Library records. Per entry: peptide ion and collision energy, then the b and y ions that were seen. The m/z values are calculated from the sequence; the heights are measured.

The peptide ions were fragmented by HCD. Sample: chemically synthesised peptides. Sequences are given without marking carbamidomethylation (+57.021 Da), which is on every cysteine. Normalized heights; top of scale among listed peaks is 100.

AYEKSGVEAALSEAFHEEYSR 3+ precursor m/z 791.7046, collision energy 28
175.1190   11 <y1> / 235.1077   46 <b2> / 262.1510   7 <y2> / 364.1503   19 <b3>
410.6828   30 <y6++> / 425.2143   15 <y3> / 432.7085   3 <b8++> / 468.2271   14 <b9++>
484.2170   13 <y7++> / 492.2453   13 <b4> / 503.7456   14 <b10++> / 519.7356   13 <y8++>
554.2569   18 <y4> / 560.2877   8 <b11++> / 579.2773   18 <b5> / 584.2569   7 <y9++>
603.8037   6 <b12++> / 627.7729   22 <y10++> / 636.2988   2 <b6> / 668.3250   6 <b13++>
683.2995   40 <y5> / 684.3149   28 <y11++> / 703.8436   3 <b14++> / 719.8335   14 <y12++>
735.3672   11 <b7> / 755.3521   23 <y13++> / 777.3777   3 <b15++> / 819.8734   31 <y14++>
820.3584   84 <y6> / 845.9072   6 <b16++> / 864.4098   10 <b8> / 869.4076   10 <y15++>
897.9183   50 <y16++> / 910.4285   6 <b17++> / 935.4469   13 <b9> / 941.4343   100 <y17++>
967.4268   35 <y7> / 974.9498   3 <b18++> / 1005.4818   32 <y18++> / 1006.4840   47 <b10>
1038.4640   33 <y8> / 1056.4814   2 <b19++> / 1070.0031   20 <y19++> / 1119.5681   7 <b11>
1167.5065   18 <y9> / 1254.5386   30 <y10> / 1367.6227   8 <y11> / 1553.7482   2 <b15>

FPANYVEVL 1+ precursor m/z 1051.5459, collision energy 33
132.1019   5 <y1> / 231.1703   7 <y2> / 245.1284   58 <b2> / 316.1656   40 <b3>
430.2085   100 <b4> / 593.2719   93 <b5> / 692.3402   37 <b6> / 821.3828   45 <b7>
904.4775   2 <y8> / 920.4512   10 <b8>

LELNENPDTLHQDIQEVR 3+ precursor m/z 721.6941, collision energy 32
175.1190   10 <y1> / 243.1339   70 <b2> / 274.1874   17 <y2> / 356.2180   3 <b3>
403.2299   5 <y3> / 512.7621   15 <y8++> / 531.2885   7 <y4> / 569.3042   2 <y9++>
599.3035   2 <b5> / 619.8280   11 <y10++> / 644.3726   16 <y5> / 677.3415   5 <y11++>
725.8679   100 <y12++> / 759.3995   18 <y6> / 782.8893   34 <y13++> / 847.4106   20 <y14++>
887.4581   36 <y7> / 904.4321   32 <y15++> / 960.9741   34 <y16++> / 1024.5171   45 <y8>
1025.4955   23 <y17++> / 1137.6011   9 <y9> / 1238.6488   11 <y10> / 1353.6757   2 <y11>
1450.7285   20 <y12>

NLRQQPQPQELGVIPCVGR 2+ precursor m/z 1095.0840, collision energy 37
175.1190   54 <y1> / 228.1343   26 <b2> / 384.2354   33 <b3> / 512.2939   29 <b4>
588.2922   100 <y5> / 640.3525   44 <b5> / 701.3763   24 <y6> / 737.4053   23 <b6>
857.4662   28 <y8> / 865.4639   46 <b7> / 970.5502   40 <y9> / 1219.6178   28 <b10>
1324.7042   67 <y12> / 1332.7019   19 <b11> / 1549.8156   59 <y14> / 1601.8759   37 <b14>